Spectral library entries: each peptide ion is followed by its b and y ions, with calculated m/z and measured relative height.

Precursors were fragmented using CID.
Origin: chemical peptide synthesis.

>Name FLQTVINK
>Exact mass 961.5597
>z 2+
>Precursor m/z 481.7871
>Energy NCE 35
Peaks
#1 702.414 = 100 = y6
#2 473.308 = 65 = y4
#3 261.156 = 49 = y2
#4 574.356 = 39 = y5
#5 374.240 = 23 = y3
#6 351.711 = 17 = y6²⁺
#7 389.218 = 17 = b3
#8 589.334 = 10 = b5
#9 408.253 = 6 = y7²⁺
#10 815.499 = 4 = y7
#11 816.461 = 4 = b7

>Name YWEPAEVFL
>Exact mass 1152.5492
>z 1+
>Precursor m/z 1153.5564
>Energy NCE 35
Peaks
#1 875.393 = 100 = b7
#2 675.371 = 61 = y6
#3 1022.462 = 60 = b8
#4 776.325 = 18 = b6
#5 804.414 = 11 = y7
#6 578.318 = 5 = y5
#7 647.282 = 4 = b5
#8 479.193 = 3 = b3

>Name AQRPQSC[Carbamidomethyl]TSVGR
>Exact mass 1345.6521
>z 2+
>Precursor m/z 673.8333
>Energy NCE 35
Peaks
#1 991.463 = 100 = y9
#2 356.204 = 24 = b3
#3 1115.526 = 13 = b10
#4 766.351 = 12 = y7
#5 1172.548 = 12 = b11
#6 496.235 = 7 = y9²⁺
#7 574.285 = 7 = y10²⁺
#8 929.426 = 6 = b8
#9 581.315 = 5 = b5
#10 828.378 = 5 = b7
#11 1016.458 = 5 = b9
#12 418.241 = 4 = y4
#13 519.289 = 4 = y5
#14 508.733 = 3 = b9²⁺
#15 894.410 = 3 = y8
#16 232.140 = 2 = y2
#17 414.693 = 2 = b7²⁺
#18 586.777 = 2 = b11²⁺
#19 200.103 = 1 = b2
#20 331.209 = 1 = y3
#21 465.217 = 1 = b8²⁺
#22 679.319 = 1 = y6

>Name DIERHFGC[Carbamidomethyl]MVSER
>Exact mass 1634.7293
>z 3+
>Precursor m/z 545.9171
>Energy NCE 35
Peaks
#1 508.224 = 100 = b8²⁺
#2 704.316 = 86 = y11²⁺
#3 514.262 = 55 = b4
#4 651.321 = 52 = b5
#5 621.302 = 41 = y5
#6 490.262 = 40 = y4
#7 838.355 = 38 = y7
#8 391.194 = 36 = y3
#9 493.215 = 34 = y8²⁺
#10 639.795 = 29 = y10²⁺
#11 399.698 = 26 = b6²⁺
#12 623.279 = 26 = b10²⁺
#13 573.745 = 25 = b9²⁺
#14 731.316 = 22 = b12²⁺
#15 781.333 = 20 = y6
#16 428.209 = 16 = b7²⁺
#17 175.119 = 15 = y1
#18 326.164 = 13 = b5²⁺
#19 229.118 = 9 = b2
#20 304.162 = 8 = y2
#21 419.681 = 7 = y7²⁺
#22 855.411 = 7 = b7
#23 985.423 = 7 = y8
#24 561.745 = 6 = y9²⁺
#25 666.795 = 6 = b11²⁺
#26 798.389 = 6 = b6
#27 245.635 = 5 = y4²⁺
#28 257.635 = 5 = b4²⁺
#29 358.161 = 4 = b3
#30 760.858 = 4 = y12²⁺
#31 311.155 = 2 = y5²⁺
#32 1015.441 = 2 = b8
#33 1146.482 = 1 = b9

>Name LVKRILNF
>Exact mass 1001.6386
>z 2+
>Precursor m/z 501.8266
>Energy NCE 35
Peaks
#1 419.287 = 100 = b7²⁺
#2 790.493 = 94 = y6
#3 723.524 = 69 = b6
#4 395.750 = 66 = y6²⁺
#5 837.567 = 44 = b7
#6 445.285 = 43 = y7²⁺
#7 166.086 = 33 = y1
#8 280.129 = 26 = y2
#9 362.266 = 25 = b6²⁺
#10 662.398 = 24 = y5
#11 610.440 = 22 = b5
#12 213.160 = 18 = b2
#13 341.255 = 7 = b3
#14 889.562 = 7 = y7
#15 393.213 = 5 = y3
#16 331.703 = 3 = y5²⁺
#17 497.356 = 3 = b4
#18 249.182 = 2 = b4²⁺

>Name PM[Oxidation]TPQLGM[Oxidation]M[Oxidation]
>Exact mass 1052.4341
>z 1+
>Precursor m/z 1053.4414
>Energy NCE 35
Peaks
#1 708.305 = 100 = y6
#2 809.353 = 43 = y7
#3 888.395 = 39 = b8
#4 684.339 = 19 = b6
#5 571.254 = 10 = b5
#6 483.194 = 9 = y4
#7 741.360 = 7 = b7
#8 611.253 = 4 = y5
#9 956.389 = 4 = y8
#10 370.110 = 3 = y3
#11 346.143 = 2 = b3

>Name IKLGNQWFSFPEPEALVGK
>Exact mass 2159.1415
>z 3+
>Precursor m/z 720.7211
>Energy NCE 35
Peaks
#1 939.515 = 100 = y9
#2 470.261 = 71 = y9²⁺
#3 713.419 = 32 = y7
#4 1221.641 = 32 = b10
#5 611.324 = 18 = b10²⁺
#6 543.795 = 15 = y10²⁺
#7 1074.573 = 10 = b9
#8 842.462 = 9 = y8
#9 1173.615 = 8 = y11
#10 357.213 = 6 = y7²⁺
#11 987.541 = 6 = b8
#12 537.790 = 5 = b9²⁺
#13 1086.583 = 5 = y10
#14 840.473 = 4 = b7
#15 959.989 = 4 = y17²⁺
#16 303.203 = 3 = y3
#17 487.324 = 3 = y5
#18 616.366 = 3 = y6
#19 654.393 = 3 = b6
#20 979.015 = 3 = b17²⁺
#21 242.186 = 2 = b2
#22 416.287 = 2 = y4
#23 420.740 = 2 = b7²⁺
#24 494.274 = 2 = b8²⁺
#25 659.851 = 2 = b11²⁺
#26 903.446 = 2 = y16²⁺
#27 929.480 = 2 = b16²⁺
#28 526.335 = 1 = b5
#29 660.845 = 1 = y12²⁺
#30 753.885 = 1 = y13²⁺
#31 1320.683 = 1 = y12

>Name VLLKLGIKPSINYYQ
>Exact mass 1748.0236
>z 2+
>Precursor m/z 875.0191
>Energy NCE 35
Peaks
#1 801.984 = 100 = b14²⁺
#2 737.528 = 61 = b7
#3 1182.615 = 42 = y10
#4 1012.510 = 32 = y8
#5 884.415 = 26 = y7
#6 1295.699 = 25 = y11
#7 567.423 = 20 = b5
#8 1162.792 = 18 = b11
#9 1439.898 = 18 = b13
#10 865.623 = 13 = b8
#11 720.453 = 12 = b13²⁺
#12 1125.594 = 12 = y9
#13 1276.835 = 12 = b12
#14 624.444 = 10 = b6
#15 712.401 = 10 = y12²⁺
#16 768.943 = 10 = y13²⁺
#17 310.140 = 7 = y2
#18 525.358 = 7 = b10²⁺
#19 787.362 = 7 = y6
#20 454.339 = 6 = b4
#21 1049.708 = 6 = b10
#22 1602.962 = 6 = b14
#23 326.244 = 4 = b3
#24 638.921 = 4 = b12²⁺
#25 1423.794 = 4 = y12
#26 587.246 = 3 = y4
#27 825.485 = 3 = y14²⁺
#28 473.203 = 2 = y3
#29 962.676 = 2 = b9
#30 1536.878 = 2 = y13
#31 581.900 = 1 = b11²⁺
#32 700.330 = 1 = y5

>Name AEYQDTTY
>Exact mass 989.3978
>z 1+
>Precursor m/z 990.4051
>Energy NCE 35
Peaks
#1 809.331 = 100 = b7
#2 708.284 = 48 = b6
#3 790.325 = 35 = y6
#4 607.236 = 18 = b5
#5 492.209 = 10 = b4
#6 627.262 = 9 = y5
#7 364.150 = 2 = b3

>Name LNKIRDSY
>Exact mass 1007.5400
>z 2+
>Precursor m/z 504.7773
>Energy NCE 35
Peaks
#1 653.325 = 100 = y5
#2 448.235 = 80 = y7²⁺
#3 391.214 = 71 = y6²⁺
#4 781.420 = 62 = y6
#5 414.240 = 52 = b7²⁺
#6 370.724 = 43 = b6²⁺
#7 740.441 = 43 = b6
#8 540.241 = 41 = y4
#9 469.313 = 36 = b4
#10 269.113 = 34 = y2
#11 228.134 = 25 = b2
#12 182.081 = 18 = y1
#13 356.229 = 7 = b3
#14 313.211 = 5 = b5²⁺
#15 625.414 = 5 = b5
#16 827.473 = 5 = b7
#17 895.463 = 5 = y7
#18 270.624 = 4 = y4²⁺
#19 384.140 = 4 = y3

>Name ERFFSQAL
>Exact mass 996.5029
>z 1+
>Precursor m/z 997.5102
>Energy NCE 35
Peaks
#1 868.468 = 100 = y7
#2 866.416 = 30 = b7
#3 795.378 = 12 = b6
#4 667.320 = 5 = b5
#5 580.288 = 3 = b4
#6 433.219 = 2 = b3
#7 712.366 = 2 = y6
#8 286.151 = 1 = b2

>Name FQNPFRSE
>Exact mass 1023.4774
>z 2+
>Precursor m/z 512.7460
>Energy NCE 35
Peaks
#1 749.358 = 100 = y6
#2 635.315 = 67 = y5
#3 276.134 = 66 = b2
#4 390.177 = 25 = b3
#5 790.399 = 12 = b6
#6 391.194 = 11 = y3
#7 439.212 = 10 = y7²⁺
#8 235.092 = 7 = y2
#9 375.182 = 5 = y6²⁺
#10 634.298 = 4 = b5
#11 395.703 = 3 = b6²⁺
#12 538.262 = 3 = y4
#13 877.432 = 3 = b7
#14 318.161 = 1 = y5²⁺
#15 487.230 = 1 = b4